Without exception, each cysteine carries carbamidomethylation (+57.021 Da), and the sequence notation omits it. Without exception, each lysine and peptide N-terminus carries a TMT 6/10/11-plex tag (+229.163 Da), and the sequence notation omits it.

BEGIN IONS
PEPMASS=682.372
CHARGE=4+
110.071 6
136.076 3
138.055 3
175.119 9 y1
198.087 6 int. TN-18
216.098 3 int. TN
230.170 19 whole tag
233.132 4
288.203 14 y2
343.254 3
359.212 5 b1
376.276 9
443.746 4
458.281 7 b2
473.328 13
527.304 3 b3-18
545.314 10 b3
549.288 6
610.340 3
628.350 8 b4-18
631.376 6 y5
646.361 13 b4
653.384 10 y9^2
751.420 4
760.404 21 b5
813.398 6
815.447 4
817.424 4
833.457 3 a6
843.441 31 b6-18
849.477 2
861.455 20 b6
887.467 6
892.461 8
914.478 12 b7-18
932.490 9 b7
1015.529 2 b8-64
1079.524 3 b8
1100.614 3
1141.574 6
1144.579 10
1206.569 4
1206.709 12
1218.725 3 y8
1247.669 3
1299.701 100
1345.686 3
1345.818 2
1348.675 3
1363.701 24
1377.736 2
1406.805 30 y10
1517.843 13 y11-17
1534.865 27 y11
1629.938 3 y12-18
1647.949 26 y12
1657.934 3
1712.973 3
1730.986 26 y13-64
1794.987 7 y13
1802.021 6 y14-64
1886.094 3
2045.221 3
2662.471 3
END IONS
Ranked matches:
1. EVSTNTAM(ox)IQTSKTEITELR (confidence 0.99)
Formula: C109[13C]8H202N28[15N]2O41S
Theoretical neutral mass: 2725.4574 Da
Bond coverage: 15 of 19
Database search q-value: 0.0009
Taxon: Homo sapiens

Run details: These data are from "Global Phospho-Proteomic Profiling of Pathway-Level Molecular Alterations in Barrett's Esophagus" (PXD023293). The sample derives from Homo sapiens. The digest was prepared with trypsin. Instrument | Q Exactive HF-X. Peaks come from MaxQuant's processed lists, in which most multiply charged fragments are given as 1+.